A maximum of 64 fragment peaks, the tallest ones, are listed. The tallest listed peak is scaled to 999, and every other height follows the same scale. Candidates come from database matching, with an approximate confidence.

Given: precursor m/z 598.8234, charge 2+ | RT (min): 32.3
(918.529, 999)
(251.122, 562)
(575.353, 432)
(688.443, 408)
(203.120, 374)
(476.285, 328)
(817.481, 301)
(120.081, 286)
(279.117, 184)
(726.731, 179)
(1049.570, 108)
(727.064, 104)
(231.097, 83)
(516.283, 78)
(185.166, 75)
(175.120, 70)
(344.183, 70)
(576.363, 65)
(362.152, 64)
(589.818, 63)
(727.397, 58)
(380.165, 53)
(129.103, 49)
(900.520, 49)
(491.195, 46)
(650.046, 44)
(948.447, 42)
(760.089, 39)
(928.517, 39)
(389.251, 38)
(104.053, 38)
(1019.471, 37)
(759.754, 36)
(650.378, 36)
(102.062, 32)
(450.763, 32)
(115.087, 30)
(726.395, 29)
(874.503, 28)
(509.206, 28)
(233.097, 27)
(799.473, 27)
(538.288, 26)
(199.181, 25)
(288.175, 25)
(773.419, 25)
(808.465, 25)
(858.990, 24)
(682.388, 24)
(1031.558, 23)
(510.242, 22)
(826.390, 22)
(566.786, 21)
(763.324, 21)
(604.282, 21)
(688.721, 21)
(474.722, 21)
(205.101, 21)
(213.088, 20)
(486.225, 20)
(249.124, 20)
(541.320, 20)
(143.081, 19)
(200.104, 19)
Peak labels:
m/z 175.120: y1+ +R
m/z 389.251: y3+ +TL
m/z 476.285: y4+ +S
m/z 575.353: y5+ +V
m/z 688.443: y6+ +L
m/z 817.481: y7+ +E
m/z 918.529: y8+ +T
m/z 1049.570: y9+ +M
m/z 279.117: b2+ +FM
m/z 380.165: b3+ +T
m/z 509.206: b4+ +E
m/z 799.473: y7-H2O+
m/z 900.520: y8-H2O+
m/z 450.763: y8-H2O++
m/z 1031.558: y9-H2O+
m/z 516.283: y9-H2O++
m/z 362.152: b3-H2O+
m/z 491.195: b4-H2O+
m/z 604.282: b5-H2O+
m/z 251.122: a2+
m/z 589.818: p-H2O++
m/z 205.101: internal MT-CO
m/z 213.088: internal TE-H2O
m/z 231.097: internal TE
m/z 233.097: internal MT
m/z 344.183: internal TEL
m/z 104.053: imm M
m/z 120.081: imm F
Putative peptide: FMTELVSTLR [0.99]
Formula: C53H89N13O16S; Theoretical neutral mass: 1195.6271 Da; Intensity explained: 72%; Protein match: Pyruvate carboxylase (DVU_1834, Q72B06); Location: 725-734; Taxon: Nitratidesulfovibrio vulgaris; Residues whose order the peaks leave open: T8-L9

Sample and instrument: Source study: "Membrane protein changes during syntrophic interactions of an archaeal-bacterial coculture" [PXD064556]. Organisms in this study: Nitratidesulfovibrio vulgaris str. Hildenborough and Methanococcus maripaludis S2. Experimental condition: material: whole cells; medium: CCMA medium, anaerobic, 37 °C; time: stationary phase. The peptides come from proteins digested with trypsin. Peptides were fragmented with HCD and the spectra were recorded on Orbitrap Exploris 480.